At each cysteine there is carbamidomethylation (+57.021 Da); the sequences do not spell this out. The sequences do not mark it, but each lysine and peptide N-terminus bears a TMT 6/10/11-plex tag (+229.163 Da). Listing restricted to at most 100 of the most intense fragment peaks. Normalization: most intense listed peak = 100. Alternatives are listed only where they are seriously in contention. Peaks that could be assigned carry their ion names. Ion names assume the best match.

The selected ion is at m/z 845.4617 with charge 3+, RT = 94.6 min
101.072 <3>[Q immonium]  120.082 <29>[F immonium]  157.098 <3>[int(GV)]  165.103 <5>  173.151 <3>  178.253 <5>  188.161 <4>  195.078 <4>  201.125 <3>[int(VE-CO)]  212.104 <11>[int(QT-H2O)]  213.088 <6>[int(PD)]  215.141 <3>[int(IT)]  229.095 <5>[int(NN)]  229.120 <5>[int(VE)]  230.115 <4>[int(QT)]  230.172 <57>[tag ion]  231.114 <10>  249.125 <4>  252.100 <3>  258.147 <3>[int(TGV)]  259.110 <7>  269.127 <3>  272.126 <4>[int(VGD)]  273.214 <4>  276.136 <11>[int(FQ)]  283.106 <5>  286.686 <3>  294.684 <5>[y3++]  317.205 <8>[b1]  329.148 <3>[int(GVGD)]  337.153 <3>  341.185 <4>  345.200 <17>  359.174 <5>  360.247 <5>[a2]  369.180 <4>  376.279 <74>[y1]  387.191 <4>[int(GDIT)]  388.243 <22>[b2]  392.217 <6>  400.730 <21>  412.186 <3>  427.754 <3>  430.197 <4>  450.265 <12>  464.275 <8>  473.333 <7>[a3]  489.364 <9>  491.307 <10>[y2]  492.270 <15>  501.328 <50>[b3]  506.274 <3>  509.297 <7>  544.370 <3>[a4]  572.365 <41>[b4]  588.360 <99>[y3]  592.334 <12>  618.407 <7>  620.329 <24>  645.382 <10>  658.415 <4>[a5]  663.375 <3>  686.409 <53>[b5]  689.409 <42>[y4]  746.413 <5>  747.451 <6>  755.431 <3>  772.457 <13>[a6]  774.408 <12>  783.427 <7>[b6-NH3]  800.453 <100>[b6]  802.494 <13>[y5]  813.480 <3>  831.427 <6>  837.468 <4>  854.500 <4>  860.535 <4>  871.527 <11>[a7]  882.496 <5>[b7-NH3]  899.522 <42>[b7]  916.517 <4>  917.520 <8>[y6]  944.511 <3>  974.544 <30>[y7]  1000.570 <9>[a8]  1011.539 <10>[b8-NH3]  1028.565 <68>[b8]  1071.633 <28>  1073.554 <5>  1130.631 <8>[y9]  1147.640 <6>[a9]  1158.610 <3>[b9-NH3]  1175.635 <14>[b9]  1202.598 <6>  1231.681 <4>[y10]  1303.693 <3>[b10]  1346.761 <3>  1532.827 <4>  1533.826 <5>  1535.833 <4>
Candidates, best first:
1. SALANNVEFQTGVGDITPDK | secure
Modifications: only the fixed ones
Error: +8.0 ppm
Share of listed intensity explained: 73%
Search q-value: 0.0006
Protein match: Putative cell wall binding repeat 2-containing protein (Dhaf_4483, B8FWI6)
Protein's organism: Desulfitobacterium hafniense
Neutral mass: 2533.363 Da
Specificity: one end was not made by the enzyme
Order not fixed by the main ion series: G12-V13

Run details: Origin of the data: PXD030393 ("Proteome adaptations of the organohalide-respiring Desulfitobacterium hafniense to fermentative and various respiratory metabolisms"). Source species: Desulfitobacterium hafniense DCB-2. Recorded for this sample: strain: DCB-2; material: cells; extract: OFF-Gel peptide fraction; fraction: 01. Digestion of the proteins employed trypsin. Fragmentation: HCD; instrument: Orbitrap Fusion Lumos.